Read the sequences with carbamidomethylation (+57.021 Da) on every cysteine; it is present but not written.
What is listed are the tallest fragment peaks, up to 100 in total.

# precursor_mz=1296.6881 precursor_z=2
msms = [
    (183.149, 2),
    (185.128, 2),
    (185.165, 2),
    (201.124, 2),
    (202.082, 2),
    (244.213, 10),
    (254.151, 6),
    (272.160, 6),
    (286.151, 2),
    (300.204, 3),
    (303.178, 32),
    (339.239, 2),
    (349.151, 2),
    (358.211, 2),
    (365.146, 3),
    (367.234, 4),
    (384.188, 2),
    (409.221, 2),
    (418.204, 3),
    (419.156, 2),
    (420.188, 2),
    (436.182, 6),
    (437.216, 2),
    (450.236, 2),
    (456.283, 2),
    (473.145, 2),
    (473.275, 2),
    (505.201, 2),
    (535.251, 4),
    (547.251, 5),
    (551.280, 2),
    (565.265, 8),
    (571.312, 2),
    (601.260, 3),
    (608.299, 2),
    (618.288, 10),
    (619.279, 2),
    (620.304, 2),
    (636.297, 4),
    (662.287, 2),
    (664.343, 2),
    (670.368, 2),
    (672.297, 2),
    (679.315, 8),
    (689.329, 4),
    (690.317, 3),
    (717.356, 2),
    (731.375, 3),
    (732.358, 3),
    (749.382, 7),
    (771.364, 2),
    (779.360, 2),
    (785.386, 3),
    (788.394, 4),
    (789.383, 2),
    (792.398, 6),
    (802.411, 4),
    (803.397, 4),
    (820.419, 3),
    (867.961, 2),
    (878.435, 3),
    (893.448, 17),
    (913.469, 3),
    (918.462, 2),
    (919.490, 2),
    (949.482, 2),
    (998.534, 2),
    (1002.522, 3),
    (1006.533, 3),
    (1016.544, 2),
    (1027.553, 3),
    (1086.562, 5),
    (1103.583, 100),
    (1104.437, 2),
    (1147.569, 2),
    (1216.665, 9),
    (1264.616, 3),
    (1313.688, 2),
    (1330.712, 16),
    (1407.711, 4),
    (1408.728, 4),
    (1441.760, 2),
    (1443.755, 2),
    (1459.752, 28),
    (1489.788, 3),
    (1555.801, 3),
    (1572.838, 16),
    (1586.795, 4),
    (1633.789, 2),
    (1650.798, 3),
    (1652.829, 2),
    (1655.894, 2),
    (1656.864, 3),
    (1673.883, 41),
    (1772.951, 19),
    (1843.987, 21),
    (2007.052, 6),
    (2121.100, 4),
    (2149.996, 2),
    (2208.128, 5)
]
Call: AISISNYAVTLENIPITLNFDQR
How sure: 99%
PTMs: none
Formula: C116H186N30O37
Calculated monoisotopic mass: 2591.3595 Da
Backbone bonds with an ion: 19 of 22
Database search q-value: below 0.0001
Protein: Antigenic protein P1 (EHI_015380, P20302)
Protein positions: 325-347
Species: Entamoeba histolytica
Order taken from the database: A1-I2, N19-F20, Q22-R23
Fragment matches:
m/z 185.128: b2
m/z 201.124: int(IS)
m/z 202.082: int(SN)
m/z 254.151: b3-H2O
m/z 272.160: b3
m/z 286.151: y2-NH3
m/z 303.178: y2
m/z 349.151: int(NYA)
m/z 365.146: int(SNY)
m/z 367.234: b4-H2O
m/z 418.204: y3
m/z 436.182: int(SNYA)
m/z 505.201: int(NFDQ)
m/z 662.287: y5-NH3
m/z 679.315: y5
m/z 731.375: b7-H2O
m/z 732.358: b7-NH3
m/z 749.382: b7
m/z 792.398: y6
m/z 802.411: b8-H2O
m/z 803.397: b8-NH3
m/z 820.419: b8
m/z 893.448: y7
m/z 919.490: b9
m/z 1002.522: b10-H2O
m/z 1006.533: y8
m/z 1086.562: y9-NH3
m/z 1103.583: y9
m/z 1216.665: y10
m/z 1313.688: y11-NH3
m/z 1330.712: y11
m/z 1459.752: y12
m/z 1489.788: b14
m/z 1555.801: y13-NH3
m/z 1572.838: y13
m/z 1656.864: y14-NH3
m/z 1673.883: y14
m/z 1772.951: y15
m/z 1843.987: y16
m/z 2007.052: y17
m/z 2121.100: y18
m/z 2208.128: y19

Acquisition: Sample: Entamoeba histolytica HM-1:IMSS. Sample details: strain: HM-1:IMSS; material: trophozoites; genotype: empty vector (pEhEx-HA mock); treatment: DSP crosslinking; medium: BIS medium; extract: anti-HA co-immunoprecipitation eluate. For digestion, trypsin was used. Instrument of acquisition: Orbitrap Fusion Lumos.